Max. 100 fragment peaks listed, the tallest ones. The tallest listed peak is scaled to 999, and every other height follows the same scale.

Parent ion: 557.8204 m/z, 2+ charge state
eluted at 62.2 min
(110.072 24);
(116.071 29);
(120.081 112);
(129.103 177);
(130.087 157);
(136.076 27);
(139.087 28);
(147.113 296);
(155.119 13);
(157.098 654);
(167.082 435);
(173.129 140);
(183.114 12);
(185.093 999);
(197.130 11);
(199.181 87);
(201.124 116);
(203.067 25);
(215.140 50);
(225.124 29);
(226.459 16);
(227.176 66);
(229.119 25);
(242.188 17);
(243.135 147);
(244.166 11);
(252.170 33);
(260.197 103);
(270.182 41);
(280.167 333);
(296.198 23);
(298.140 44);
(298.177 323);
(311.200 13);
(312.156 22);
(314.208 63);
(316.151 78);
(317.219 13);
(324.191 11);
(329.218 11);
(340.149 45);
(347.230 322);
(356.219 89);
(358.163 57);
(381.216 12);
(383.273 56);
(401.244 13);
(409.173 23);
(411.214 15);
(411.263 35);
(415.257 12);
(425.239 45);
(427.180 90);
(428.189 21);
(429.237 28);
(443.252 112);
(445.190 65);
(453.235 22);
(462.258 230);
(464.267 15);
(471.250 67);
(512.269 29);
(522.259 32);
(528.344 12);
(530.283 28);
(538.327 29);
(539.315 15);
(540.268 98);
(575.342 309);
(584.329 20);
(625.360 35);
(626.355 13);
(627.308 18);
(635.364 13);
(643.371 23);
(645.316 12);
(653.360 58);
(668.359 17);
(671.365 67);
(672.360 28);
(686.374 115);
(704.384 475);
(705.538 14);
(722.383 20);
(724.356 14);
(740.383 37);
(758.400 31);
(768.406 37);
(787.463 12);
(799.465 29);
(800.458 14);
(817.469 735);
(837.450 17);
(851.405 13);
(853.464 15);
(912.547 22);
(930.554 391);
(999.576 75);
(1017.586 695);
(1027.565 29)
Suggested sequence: PSIIELDSLK
ID confidence: almost certain
Modifications: none
Chemical formula: C50H87N11O17
Matched intensity: 84%
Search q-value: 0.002
Peptide ends: one end was not made by the enzyme
Annotation: y1-H2O (129.10), y1-NH3 (130.09), y1 (147.11), a2 (157.10), b2-H2O (167.08), int SI-CO (173.13), int SI-H2O (183.11), b2 (185.09), int II-CO (199.18), int SI (201.12), int DS (203.07), int IE-CO (215.14), int IE-H2O (225.12), int II (227.18), int LD (229.12), y2-H2O (242.19), int IE (243.14), y2 (260.20), a3 (270.18), b3-H2O (280.17), int SII-H2O (296.20), int LDS-H2O (298.14), b3 (298.18), int SII (314.21), int LDS (316.15), y3-H2O (329.22), int ELD-H2O (340.15), y3 (347.23), int IIE (356.22), int ELD (358.16), b4 (411.26), int LDSL (429.24), int SIIE (443.25), y4 (462.26), int IELD (471.25), y5 (575.34), y6-H2O (686.37), y6 (704.38), y7-H2O (799.47), y7 (817.47), y8-H2O (912.55), y8 (930.55), y9-H2O (999.58), y9 (1017.59)

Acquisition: Proteolytic enzyme: trypsin. Method used for fragmentation: HCD.